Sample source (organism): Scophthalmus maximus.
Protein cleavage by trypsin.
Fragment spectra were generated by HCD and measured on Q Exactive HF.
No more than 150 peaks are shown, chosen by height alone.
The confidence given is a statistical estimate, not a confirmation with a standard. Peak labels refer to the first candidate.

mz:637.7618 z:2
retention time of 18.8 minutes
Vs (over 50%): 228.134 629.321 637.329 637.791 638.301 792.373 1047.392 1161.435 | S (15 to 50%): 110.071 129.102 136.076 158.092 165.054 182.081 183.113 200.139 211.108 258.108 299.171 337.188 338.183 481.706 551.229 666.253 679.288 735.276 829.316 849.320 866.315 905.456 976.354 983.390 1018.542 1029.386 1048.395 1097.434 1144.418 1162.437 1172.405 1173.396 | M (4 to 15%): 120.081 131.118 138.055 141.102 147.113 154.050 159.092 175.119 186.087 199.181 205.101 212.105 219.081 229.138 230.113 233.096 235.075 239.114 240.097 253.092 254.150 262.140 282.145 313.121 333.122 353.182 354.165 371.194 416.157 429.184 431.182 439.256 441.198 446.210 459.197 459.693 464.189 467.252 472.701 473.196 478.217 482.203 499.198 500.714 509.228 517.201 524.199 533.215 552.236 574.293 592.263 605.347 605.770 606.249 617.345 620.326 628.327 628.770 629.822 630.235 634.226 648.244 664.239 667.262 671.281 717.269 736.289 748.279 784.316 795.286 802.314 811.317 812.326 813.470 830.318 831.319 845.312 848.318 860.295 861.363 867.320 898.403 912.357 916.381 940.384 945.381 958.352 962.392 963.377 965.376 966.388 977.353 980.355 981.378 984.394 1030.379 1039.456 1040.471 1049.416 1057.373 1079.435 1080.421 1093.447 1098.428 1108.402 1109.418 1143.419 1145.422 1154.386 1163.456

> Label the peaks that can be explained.
182.081 [y1+], 313.121 [y2+], 551.229 [y4+], 666.253 [y5+], 829.316 [y6+], 976.354 [y7+], 1047.392 [y8+], 524.199 [y8++], 1161.435 [y9+], 228.134 [b2+], 299.171 [b3+], 446.210 [b4+], 861.363 [b7+], 431.182 [b7++], 481.706 [b8++], 1093.447 [b9+], 533.215 [y4-H2O+], 648.244 [y5-H2O+], 912.357 [y7-CH4SO+], 958.352 [y7-H2O+], 983.390 [y8-CH4SO+], 1029.386 [y8-H2O+], 1097.434 [y9-CH4SO+], 1143.419 [y9-H2O+], 211.108 [b2-NH3+], 282.145 [b3-NH3+], 429.184 [b4-NH3+], 898.403 [b8-CH4SO+], 945.381 [b8-NH3+], 472.701 [b8-H2O++], 473.196 [b8-NH3++], 200.139 [a2+], 158.092 [NA-CO internal], 186.087 [NA internal], 205.101 [TM-CO internal], 219.081 [AM[+15.9949] internal], 233.096 [TM internal], 239.114 [HT internal], 253.092 [DH internal], 333.122 [NAM[+15.9949] internal], 416.157 [YDH internal], 517.201 [YDHT internal], 110.071 [imm H], 136.076 [imm Y], 229.138 [b2+ isotope], 482.203 [b8++ isotope], 552.236 [y4+ isotope], 667.262 [y5+ isotope], 830.318 [y6+ isotope], 831.319 [y6+ 2nd isotope], 977.353 [y7+ isotope], 984.394 [y8-CH4SO+ isotope], 1048.395 [y8+ isotope], 1162.437 [y9+ isotope]

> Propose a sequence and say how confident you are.
INAM[+15.9949]YDHTMY (high)